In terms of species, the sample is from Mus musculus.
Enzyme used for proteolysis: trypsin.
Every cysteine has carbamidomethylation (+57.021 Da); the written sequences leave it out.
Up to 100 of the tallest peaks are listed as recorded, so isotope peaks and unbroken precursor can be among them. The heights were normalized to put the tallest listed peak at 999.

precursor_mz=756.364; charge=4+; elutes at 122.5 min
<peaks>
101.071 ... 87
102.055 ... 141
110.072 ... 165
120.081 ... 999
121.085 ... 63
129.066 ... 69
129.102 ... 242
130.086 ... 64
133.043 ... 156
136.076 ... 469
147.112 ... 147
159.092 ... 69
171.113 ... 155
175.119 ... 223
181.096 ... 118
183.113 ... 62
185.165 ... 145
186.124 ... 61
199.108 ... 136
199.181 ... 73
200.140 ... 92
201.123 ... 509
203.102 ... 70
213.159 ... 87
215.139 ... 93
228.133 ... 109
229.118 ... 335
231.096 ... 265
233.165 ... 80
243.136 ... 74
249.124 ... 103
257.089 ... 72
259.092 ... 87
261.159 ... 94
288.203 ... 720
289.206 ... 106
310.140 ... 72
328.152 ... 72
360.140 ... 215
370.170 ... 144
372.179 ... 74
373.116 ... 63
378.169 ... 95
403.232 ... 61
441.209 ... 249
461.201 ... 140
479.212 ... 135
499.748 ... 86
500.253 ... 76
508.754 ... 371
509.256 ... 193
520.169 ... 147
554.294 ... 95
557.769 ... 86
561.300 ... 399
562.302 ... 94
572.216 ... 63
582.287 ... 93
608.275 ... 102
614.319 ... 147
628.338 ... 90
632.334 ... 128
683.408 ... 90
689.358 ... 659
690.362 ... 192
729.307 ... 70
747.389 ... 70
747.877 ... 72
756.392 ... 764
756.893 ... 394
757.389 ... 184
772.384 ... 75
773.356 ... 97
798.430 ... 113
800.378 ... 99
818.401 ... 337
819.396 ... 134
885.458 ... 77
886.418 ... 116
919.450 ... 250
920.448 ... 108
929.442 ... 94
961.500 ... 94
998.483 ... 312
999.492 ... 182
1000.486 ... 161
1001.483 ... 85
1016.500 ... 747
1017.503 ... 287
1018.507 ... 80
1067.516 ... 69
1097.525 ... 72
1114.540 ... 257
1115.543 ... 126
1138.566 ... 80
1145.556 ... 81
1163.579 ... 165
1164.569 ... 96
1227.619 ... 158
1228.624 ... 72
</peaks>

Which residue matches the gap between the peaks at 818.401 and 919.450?
That is a gap of 101.049, so it matches threonine (T) (residue mass 101.048).

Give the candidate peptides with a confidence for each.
{"DLLNKVDSDNLCTEEIFPTEGAGTDLR": "high, 99%"}

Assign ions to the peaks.
GA-CO internal: 101.071
imm(E): 102.055
imm(F): 120.081
imm(F) iso1: 121.085
GA internal: 129.066
imm(C(cam)): 133.043
PT-CO internal: 171.113
y1: 175.119
PT-H2O internal: 181.096
PT internal: 199.108
LN-CO internal: 200.140
a2: 201.123
TE-CO internal: 203.102
EI-CO internal: 215.139
LN internal: 228.133
b2: 229.118
TE internal: 231.096
IF-CO internal: 233.165
EI internal: 243.136
EE internal: 259.092
IF internal: 261.159
y2: 288.203
y2 iso1: 289.206
PTE-H2O internal: 310.140
PTE internal: 328.152
TEE internal: 360.140
EEI internal: 372.179
y3: 403.232
y10-H2O^2: 499.748
y10-H2O^2 iso1: 500.253
y10^2: 508.754
y10^2 iso1: 509.256
CTEE internal: 520.169
b10^2: 557.769
y5: 561.300
y5 iso1: 562.302
y11^2: 582.287
b11^2: 614.319
y6: 632.334
b6: 683.408
y7: 689.358
y7 iso1: 690.362
b7: 798.430
y8: 818.401
b8: 885.458
y9: 919.450
y9 iso1: 920.448
y10-H2O: 998.483
y10-H2O iso1: 999.492
y10: 1016.500
y10 iso1: 1017.503
y10 iso2: 1018.507
b10-NH3: 1097.525
b10: 1114.540
b10 iso1: 1115.543
y11-H2O: 1145.556
y11: 1163.579
b11: 1227.619
b11 iso1: 1228.624

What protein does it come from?
NADH-ubiquinone oxidoreductase 75 kDa subunit, mitochondrial (Ndufs1, Q91VD9), residues 356 to 382.